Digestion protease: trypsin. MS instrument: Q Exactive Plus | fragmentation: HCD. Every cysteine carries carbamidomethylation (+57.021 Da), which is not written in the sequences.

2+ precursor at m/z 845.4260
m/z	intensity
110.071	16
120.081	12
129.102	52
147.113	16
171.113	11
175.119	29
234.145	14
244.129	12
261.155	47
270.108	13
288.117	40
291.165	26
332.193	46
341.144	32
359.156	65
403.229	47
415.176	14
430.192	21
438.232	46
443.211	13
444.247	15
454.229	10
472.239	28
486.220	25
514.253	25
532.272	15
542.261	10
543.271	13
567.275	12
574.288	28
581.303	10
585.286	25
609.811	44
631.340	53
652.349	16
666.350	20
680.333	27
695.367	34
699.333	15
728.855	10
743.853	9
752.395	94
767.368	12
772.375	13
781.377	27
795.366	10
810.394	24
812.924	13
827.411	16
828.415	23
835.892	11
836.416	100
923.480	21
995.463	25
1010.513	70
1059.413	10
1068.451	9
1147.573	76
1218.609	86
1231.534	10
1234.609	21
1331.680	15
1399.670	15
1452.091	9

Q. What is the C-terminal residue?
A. Lysine, written K.

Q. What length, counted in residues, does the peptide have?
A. It contains 16 residues.

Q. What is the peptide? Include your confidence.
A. ADTAIAHSLDKEFGSK 0.99

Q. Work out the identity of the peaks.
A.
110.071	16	immonium H
120.081	12	immonium F
129.102	52	y1-H2O
147.113	16	y1
171.113	11	n/a
175.119	29	n/a
234.145	14	y2
244.129	12	int DK
261.155	47	n/a
270.108	13	b3-H2O
288.117	40	b3
291.165	26	y3
332.193	46	n/a
341.144	32	b4-H2O
359.156	65	b4
403.229	47	n/a
415.176	14	n/a
430.192	21	n/a
438.232	46	y4
443.211	13	n/a
444.247	15	a5
454.229	10	b5-H2O
472.239	28	b5
486.220	25	n/a
514.253	25	n/a
532.272	15	n/a
542.261	10	n/a
543.271	13	b6
567.275	12	y5
574.288	28	y10²⁺
581.303	10	n/a
585.286	25	n/a
609.811	44	y11²⁺
631.340	53	n/a
652.349	16	n/a
666.350	20	y12²⁺
680.333	27	b7
695.367	34	y6
699.333	15	n/a
728.855	10	b14²⁺
743.853	9	n/a
752.395	94	y14²⁺
767.368	12	b8
772.375	13	b15²⁺
781.377	27	n/a
795.366	10	n/a
810.394	24	y7
812.924	13	n/a
827.411	16	n/a
828.415	23	n/a
835.892	11	n/a
836.416	100	precursor-H2O²⁺
923.480	21	y8
995.463	25	b10
1010.513	70	y9
1059.413	10	n/a
1068.451	9	n/a
1147.573	76	y10
1218.609	86	y11
1231.534	10	n/a
1234.609	21	b12-H2O
1331.680	15	y12
1399.670	15	b13
1452.091	9	n/a

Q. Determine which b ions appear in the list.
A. b3, b4, b5, b6, b7, b8, b10, b13, b14 and b15.

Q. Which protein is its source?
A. Vesicle-associated membrane protein 72A.1 (MpVAMP72A.1, A0A0H5BGB0), residues 98 to 113.

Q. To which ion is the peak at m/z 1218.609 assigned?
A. m/z 1218.609 is identified as y11, representing the last 11 residues (AHSLDKEFGSK), charge 1+.

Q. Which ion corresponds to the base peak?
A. Peak m/z 836.416 -> precursor-H2O²⁺: the whole peptide after loss of water.